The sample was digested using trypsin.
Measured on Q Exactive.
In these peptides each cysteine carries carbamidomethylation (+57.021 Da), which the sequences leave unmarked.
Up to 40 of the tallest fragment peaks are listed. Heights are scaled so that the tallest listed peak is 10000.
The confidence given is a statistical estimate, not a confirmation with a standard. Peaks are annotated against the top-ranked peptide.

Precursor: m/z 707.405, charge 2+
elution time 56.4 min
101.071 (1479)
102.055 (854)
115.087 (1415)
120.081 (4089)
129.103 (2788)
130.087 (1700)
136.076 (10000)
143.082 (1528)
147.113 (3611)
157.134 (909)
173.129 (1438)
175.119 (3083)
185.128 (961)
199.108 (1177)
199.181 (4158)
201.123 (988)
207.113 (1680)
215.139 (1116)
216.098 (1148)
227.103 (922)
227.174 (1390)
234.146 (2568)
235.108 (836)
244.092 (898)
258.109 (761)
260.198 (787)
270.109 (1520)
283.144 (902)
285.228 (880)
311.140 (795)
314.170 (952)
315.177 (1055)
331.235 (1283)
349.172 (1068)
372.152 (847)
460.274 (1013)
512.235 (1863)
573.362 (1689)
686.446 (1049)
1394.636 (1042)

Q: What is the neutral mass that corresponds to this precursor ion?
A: The m/z less the proton mass (1.00728), all multiplied by 2, is 1412.795 Da.

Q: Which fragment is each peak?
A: 147.113 is y1 +K, 260.198 is y2 +I, 331.235 is y3 +A, 460.274 is y4 +E, 573.362 is y5 +I, 686.446 is y6 +I, 143.082 is b2 +AA, 129.103 is y1-H2O, 130.087 is y1-NH3, 115.087 is a2, 314.170 is int IEA, 372.152 is int NEQ, 101.071 is immonium Q, 102.055 is immonium E

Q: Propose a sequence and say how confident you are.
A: AALTNEQIIEAIK
Conf.: almost certain, 99%

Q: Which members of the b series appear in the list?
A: b2.